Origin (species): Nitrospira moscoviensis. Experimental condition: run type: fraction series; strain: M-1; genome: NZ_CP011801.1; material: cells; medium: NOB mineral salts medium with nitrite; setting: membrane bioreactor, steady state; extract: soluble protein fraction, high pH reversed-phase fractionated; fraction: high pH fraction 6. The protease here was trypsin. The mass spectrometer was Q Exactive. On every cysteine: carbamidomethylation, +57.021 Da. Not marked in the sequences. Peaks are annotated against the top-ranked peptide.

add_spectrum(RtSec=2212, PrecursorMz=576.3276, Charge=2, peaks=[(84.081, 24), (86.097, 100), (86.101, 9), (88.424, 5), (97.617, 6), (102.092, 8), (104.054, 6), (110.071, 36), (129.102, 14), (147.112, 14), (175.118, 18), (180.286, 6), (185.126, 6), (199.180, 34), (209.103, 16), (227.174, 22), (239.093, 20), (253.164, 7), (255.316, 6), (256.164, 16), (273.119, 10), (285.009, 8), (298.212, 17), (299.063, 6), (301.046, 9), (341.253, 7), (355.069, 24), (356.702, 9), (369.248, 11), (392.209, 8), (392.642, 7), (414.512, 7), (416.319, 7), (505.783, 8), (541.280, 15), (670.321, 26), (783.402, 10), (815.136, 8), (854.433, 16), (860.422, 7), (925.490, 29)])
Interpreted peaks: 175.118: y1 +R | 541.280: y5 | 670.321: y6 +E | 783.402: y7 +I | 392.209: y7^2+ | 854.433: y8 +A | 925.490: y9 +A | 227.174: b2 +IL | 298.212: b3 +A | 369.248: b4 +A | 199.180: a2 | 341.253: a4 | 185.126: int. LA | 209.103: int. AH | 256.164: int. LAA | 86.097: immonium L/I | 110.071: immonium H
Likeliest peptide: ILAAIESAAHR (99%)
Elemental formula: C50H86N16O15 | Monoisotopic mass: 1150.6459 Da | Matched intensity: 62% | Backbone bonds with an ion: 6 of 10 | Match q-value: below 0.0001 | Observed mass: 1150.641 Da | Order not shown by the fragments: S7-H10